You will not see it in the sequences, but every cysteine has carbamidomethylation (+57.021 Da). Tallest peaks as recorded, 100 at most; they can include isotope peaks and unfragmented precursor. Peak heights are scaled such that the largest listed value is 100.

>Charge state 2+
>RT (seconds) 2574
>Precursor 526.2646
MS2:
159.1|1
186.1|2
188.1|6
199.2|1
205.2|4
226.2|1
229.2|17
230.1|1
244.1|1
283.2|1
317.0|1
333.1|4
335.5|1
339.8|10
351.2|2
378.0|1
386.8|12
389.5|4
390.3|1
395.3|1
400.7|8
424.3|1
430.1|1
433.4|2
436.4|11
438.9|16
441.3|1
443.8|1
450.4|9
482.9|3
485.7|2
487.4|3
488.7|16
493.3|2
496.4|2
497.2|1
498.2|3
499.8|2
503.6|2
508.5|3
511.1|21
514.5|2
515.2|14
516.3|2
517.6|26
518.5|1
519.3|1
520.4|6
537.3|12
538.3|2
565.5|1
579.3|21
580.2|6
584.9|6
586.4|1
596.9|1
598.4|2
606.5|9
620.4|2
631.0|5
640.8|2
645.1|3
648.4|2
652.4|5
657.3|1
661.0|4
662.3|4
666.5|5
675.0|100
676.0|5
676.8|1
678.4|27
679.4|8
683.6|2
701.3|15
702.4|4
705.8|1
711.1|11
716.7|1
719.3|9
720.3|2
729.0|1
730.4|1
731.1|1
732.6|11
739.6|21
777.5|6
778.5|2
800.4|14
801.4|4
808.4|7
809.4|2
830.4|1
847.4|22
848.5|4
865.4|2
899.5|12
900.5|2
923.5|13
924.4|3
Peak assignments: y1 +W (205.2); y2 +K (333.1); y4 +FG (537.3); y5 +D (652.4); y7 +GV (808.4); y8 +D (923.5); b5 (515.2); b6 +F (662.3); b7 +G (719.3); b8 +K (847.4); y1-NH3 (188.1); b5-NH3 (498.2); b7-H2O (701.3); b5+i (516.3); y4+i (538.3); b7+i (720.3); y7+i (809.4); b8+i (848.5); y8+i (924.4)
Peptide matches:
1. KDGVDFGKW: 99%
Mods: none
Elemental formula: C49H70N12O14
Intensity explained: 20%
Bonds covered: 7 of 8
Source protein: Fructose-bisphosphate aldolase B (ALDOB, P05062)
Residues: 140-148
Protein's organism: Homo sapiens
Peptide ends: one end was not made by the enzyme

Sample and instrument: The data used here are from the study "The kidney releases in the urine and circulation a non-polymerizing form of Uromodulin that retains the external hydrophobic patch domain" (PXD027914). organism=Homo sapiens. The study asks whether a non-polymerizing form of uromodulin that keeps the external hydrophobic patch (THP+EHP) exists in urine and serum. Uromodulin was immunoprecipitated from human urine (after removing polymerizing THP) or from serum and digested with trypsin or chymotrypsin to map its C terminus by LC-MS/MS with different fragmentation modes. Conditions of this sample: method: Orbitrap Fusion Lumos, chymotrypsin digest, CID. Protease: chymotrypsin. MS2 fragmentation method: CID. Fragments were measured at unit resolution, so match them within 0.5 m/z.